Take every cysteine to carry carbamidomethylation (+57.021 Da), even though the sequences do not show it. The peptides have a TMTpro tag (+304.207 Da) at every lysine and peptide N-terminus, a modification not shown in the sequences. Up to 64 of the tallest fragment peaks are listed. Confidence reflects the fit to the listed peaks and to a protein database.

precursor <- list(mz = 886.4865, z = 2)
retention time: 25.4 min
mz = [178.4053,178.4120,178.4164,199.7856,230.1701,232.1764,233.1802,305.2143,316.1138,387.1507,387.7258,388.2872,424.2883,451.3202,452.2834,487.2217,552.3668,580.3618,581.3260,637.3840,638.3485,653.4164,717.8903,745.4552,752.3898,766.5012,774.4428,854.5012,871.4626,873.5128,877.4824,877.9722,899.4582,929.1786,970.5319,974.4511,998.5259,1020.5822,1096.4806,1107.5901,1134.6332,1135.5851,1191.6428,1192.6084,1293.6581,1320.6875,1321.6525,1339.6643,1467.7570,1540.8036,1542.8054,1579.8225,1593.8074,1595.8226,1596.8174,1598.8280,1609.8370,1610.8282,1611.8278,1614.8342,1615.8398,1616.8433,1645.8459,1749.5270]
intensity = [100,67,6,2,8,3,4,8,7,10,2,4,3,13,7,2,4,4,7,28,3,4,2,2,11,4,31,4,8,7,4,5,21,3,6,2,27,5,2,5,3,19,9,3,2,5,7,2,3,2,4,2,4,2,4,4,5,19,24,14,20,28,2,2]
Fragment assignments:
ion	m/z
y1	451.3202
y2	580.3618
y3	637.3840
y4	774.4428
y5	873.5128
y6	1020.5822
y7	1134.6332
y8	1191.6428
y9	1320.6875
b1	452.2834
b2	581.3260
b3	638.3485
b4	752.3898
b5	899.4582
b6	998.5259
b7	1135.5851
b8	1192.6084
b9	1321.6525
a1	424.2883
a5	871.4626
a6	970.5319
a7	1107.5901
a9	1293.6581
p-H2O 2+	877.4824
p-NH3 2+	877.9722
tag ion	305.2143
Proposed peptides: {"FEGNFVHGEK": "99%"}
Modified residues: only the fixed ones | Elemental formula: C69[13C]14H124N16[15N]4O22 | Mass error: +1.9 ppm | Explained intensity: 40% | Bond coverage: 9 of 9 | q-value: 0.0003 | Protein: Histone-lysine N-methyltransferase SETD7 (SETD7, Q8WTS6) | Neutral mass: 1770.958 Da | Order taken from the database: none

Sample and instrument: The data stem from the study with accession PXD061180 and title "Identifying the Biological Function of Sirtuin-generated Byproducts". The biological source of the sample is Homo sapiens. Conditions of this sample: strain: HCT116; material: cell lysate; extract: soluble fraction after 48-58 °C heat gradient; multiplexed treatments: water control, O-acetyl-ADP-ribose, ADP-ribose, nicotinamide, NAD, AMP (1 mM each). Digest: trypsin. How were the spectra acquired? On Orbitrap Fusion Lumos, using HCD.